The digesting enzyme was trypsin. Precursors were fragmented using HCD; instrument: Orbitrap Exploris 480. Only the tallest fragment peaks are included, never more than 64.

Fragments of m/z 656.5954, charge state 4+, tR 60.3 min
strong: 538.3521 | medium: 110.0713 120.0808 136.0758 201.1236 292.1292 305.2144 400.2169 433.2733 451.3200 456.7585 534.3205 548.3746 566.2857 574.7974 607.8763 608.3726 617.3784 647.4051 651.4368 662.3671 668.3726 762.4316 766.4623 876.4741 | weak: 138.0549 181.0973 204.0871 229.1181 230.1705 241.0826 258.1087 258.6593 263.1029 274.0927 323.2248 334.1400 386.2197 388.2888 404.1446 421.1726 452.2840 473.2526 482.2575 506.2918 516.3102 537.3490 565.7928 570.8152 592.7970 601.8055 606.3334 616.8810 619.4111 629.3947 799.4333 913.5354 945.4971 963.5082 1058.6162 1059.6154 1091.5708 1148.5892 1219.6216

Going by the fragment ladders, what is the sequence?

With m/z 656.5954 and charge 4+, the precursor has a neutral mass of 2622.352 Da.

y-ion ladder, read starting at the C-terminus, from H2O plus a proton (19.018):
y1 451.3200: +432.3022 = K(+304.21)
y2 538.3521: +87.0321 = S
y3 651.4368: +113.0847 = L/I
y4 766.4623: +115.0255 = D
y5 913.5354: +147.0731 = F
From: last y ion; to: whole peptide (MH+); difference: 1709.82 = residues left unassigned

Beginning at a proton (1.007), read the b ions from the N-terminus:
b1 433.2733: +432.2660 = Q with the terminal +304.21
b2 534.3205: +101.0472 = T
b3 647.4051: +113.0846 = L/I
b4 762.4316: +115.0265 = D
b5 876.4741: +114.0425 = N
b6 963.5082: +87.0341 = S
b7 1091.5708: +128.0626 = Q
b8 1148.5892: +57.0184 = G
b9 1219.6216: +71.0324 = A

Joining the ladders at b 1219.6216 and y 913.5354: 491.21 = residues left unassigned

These singly charged ions give only part of the sequence: [+304.2071]-QTLDNSQGA<491.21>FDLSK[+304.2071]. L is written for L/I.

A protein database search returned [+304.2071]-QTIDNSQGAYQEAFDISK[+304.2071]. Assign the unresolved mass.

- YQEA: calculated 491.202, observed 491.21
Whole peptide: calculated 2622.342 Da, measured 2622.352.

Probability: 0.99
Interpreted peaks: {"y(1)": 451.3200, "y(2)": 538.3521, "y(3)": 651.4368, "y(4)": 766.4623, "y(5)": 913.5354, "b(1)": 433.2733, "b(2)": 534.3205, "b(3)": 647.4051, "b(4)": 762.4316, "b(5)": 876.4741, "b(6)": 963.5082, "b(7)": 1091.5708, "b(8)": 1148.5892, "b(9)": 1219.6216, "b(2)-H2O": 516.3102, "b(3)-H2O": 629.3947, "b(6)-H2O": 945.4971, "a(3)": 619.4111, "int. IS": 201.1236, "int. ID": 229.1181, "int. QE": 258.1087, "int. FD": 263.1029, "int. YQ": 292.1292, "int. AFD": 334.1400, "int. YQE": 421.1726, "imm F": 120.0808, "imm Y": 136.0758, "cleaved tag": 305.2144}